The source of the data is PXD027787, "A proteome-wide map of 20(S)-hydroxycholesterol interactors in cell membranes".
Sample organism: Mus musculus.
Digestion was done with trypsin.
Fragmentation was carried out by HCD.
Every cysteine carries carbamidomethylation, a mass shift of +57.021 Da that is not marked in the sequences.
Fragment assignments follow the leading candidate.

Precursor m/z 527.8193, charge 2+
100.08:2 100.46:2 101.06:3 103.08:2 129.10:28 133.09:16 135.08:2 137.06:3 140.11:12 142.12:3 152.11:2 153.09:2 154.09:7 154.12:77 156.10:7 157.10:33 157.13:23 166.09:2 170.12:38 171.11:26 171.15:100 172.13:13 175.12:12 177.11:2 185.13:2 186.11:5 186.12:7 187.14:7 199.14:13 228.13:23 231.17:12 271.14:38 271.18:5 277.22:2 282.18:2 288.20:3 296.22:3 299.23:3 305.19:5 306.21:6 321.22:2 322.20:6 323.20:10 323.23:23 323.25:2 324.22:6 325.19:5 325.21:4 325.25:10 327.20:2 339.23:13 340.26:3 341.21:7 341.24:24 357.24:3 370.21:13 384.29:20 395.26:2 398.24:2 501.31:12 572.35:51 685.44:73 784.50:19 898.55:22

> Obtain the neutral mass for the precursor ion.
The calculation (m/z − 1.00728) × 2 returns 1053.624 Da.

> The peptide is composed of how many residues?
A total of 9 residues.

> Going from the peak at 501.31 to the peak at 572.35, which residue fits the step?
The gap is 71.04, which matches alanine (A), residue mass 71.04.

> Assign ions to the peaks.
175.12 = y1; 288.20 = y2; 501.31 = y4; 572.35 = y5; 685.44 = y6; 784.50 = y7; 898.55 = y8; 157.10 = b1; 271.14 = b2; 370.21 = b3; 271.18 = y2-NH3; 129.10 = a1; 327.20 = NVL internal; 398.24 = NVLA internal

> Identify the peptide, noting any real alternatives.
(+43.01)-LNVLANVIR (0.90)